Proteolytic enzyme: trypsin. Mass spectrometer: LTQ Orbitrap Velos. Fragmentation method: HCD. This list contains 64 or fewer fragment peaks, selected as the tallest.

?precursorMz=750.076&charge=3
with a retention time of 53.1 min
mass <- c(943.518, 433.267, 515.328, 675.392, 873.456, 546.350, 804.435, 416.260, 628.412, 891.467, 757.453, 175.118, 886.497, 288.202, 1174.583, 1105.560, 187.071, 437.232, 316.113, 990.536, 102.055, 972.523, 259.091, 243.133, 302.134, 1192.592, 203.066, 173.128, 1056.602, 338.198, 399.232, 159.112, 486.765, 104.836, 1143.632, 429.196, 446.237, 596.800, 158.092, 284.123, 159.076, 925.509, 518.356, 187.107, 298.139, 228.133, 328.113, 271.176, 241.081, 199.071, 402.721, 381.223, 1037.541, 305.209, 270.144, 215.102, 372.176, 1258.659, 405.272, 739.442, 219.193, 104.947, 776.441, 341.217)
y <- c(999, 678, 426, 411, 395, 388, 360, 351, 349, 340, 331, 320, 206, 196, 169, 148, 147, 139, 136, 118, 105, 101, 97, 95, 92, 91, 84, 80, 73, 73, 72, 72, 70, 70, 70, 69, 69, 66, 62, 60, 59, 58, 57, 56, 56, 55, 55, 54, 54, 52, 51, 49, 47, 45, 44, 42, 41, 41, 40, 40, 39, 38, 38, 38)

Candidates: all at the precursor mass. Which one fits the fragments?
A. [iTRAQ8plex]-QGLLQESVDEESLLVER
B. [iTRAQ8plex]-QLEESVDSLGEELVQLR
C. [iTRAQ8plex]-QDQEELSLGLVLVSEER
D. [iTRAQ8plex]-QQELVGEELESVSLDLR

Answer: B, [iTRAQ8plex]-QLEESVDSLGEELVQLR.

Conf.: 90%
Peak assignments: 175.12 = y1 | 288.20 = y2 | 416.26 = y3 | 515.33 = y4 | 628.41 = y5 | 757.45 = y6 | 886.50 = y7 | 943.52 = y8 | 1056.60 = y9 | 1143.63 = y10 | 1258.66 = y11 | 433.27 = b1 | 546.35 = b2 | 675.39 = b3 | 804.44 = b4 | 891.47 = b5 | 990.54 = b6 | 1105.56 = b7 | 1192.59 = b8 | 158.09 = y1-NH3 | 271.18 = y2-NH3 | 399.23 = y3-NH3 | 739.44 = y6-H2O | 925.51 = y8-H2O | 873.46 = b5-H2O | 972.52 = b6-H2O | 1174.58 = b8-H2O | 405.27 = a1 | 518.36 = a2 | 776.44 = a4 | 159.08 = GE-CO internal | 159.11 = SV-CO internal | 187.07 = GE internal | 187.11 = SV internal | 203.07 = DS internal | 215.10 = VD internal | 228.13 = VQ internal | 241.08 = EE-H2O internal | 243.13 = LE internal | 259.09 = EE internal | 284.12 = SVD-H2O internal | 302.13 = SVD internal | 316.11 = GEE internal | 341.22 = LVQ internal | 372.18 = LEE internal | 429.20 = LGEE internal | 102.06 = immonium E | 305.21 = intact tag